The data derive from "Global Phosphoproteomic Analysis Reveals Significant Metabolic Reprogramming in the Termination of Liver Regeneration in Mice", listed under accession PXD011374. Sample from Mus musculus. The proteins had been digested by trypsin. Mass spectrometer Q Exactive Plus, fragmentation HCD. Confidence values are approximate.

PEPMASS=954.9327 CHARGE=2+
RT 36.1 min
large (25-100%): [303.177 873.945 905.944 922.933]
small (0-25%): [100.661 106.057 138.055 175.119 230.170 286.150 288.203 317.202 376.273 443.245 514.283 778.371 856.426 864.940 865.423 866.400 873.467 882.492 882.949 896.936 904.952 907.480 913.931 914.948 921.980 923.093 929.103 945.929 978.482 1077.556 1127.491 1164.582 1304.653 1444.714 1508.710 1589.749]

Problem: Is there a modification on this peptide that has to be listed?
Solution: Yep: a TMT 6/10/11-plex tag on the N-terminus, phosphorylation on S3 and oxidation on M5.

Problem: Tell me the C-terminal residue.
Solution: R, arginine.

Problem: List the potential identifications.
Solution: [TMT6plex]-SGS[Phospho]GM[Oxidation]SVISSSSVDQR
Confidence: 95%

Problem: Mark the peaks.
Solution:
175.119: y(1)
303.177: y(2)
778.371: y(7)
978.482: y(9)
1077.556: y(10)
1164.582: y(11)
317.202: b(1)
286.150: y(2)-NH3
443.245: b(3)-H3PO4
1508.710: b(14)-H3PO4
905.944: p-H3PO4 2+
922.933: p-CH4SO 2+
945.929: p-H2O 2+
230.170: cleaved tag

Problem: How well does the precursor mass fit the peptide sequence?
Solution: Taking 954.9322 as the calculated m/z, the error equals +0.5 ppm.